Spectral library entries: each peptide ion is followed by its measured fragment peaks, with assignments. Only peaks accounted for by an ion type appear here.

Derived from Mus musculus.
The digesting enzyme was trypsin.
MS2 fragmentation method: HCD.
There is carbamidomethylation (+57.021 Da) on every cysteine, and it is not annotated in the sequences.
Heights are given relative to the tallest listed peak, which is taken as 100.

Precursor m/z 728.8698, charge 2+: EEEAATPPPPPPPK
129.102 : 22 (y_1-18)
130.086 : 6 (y_1-17)
143.081 : 5 (int AA)
147.113 : 16 (y_1)
173.092 : 4 (int AT)
195.112 : 4 (int PP)
201.087 : 10 (int EA)
226.155 : 12 (y_2-18)
231.097 : 6 (a_2)
241.081 : 14 (b_2-18)
244.165 : 100 (y_2)
312.118 : 4 (int EEA-18)
330.128 : 5 (int EEA)
341.218 : 15 (y_3)
370.124 : 14 (b_3-18)
388.134 : 7 (b_3)
413.746 : 4 (y_8^2)
438.270 : 33 (y_4)
441.158 : 12 (b_4-18)
459.172 : 4 (b_4)
530.207 : 5 (b_5)
535.324 : 22 (y_5)
613.245 : 6 (b_6-18)
632.376 : 55 (y_6)
719.862 : 5 (precursor-18^2)
826.480 : 26 (y_8)
927.525 : 7 (y_9)
Posterior probability: 0.99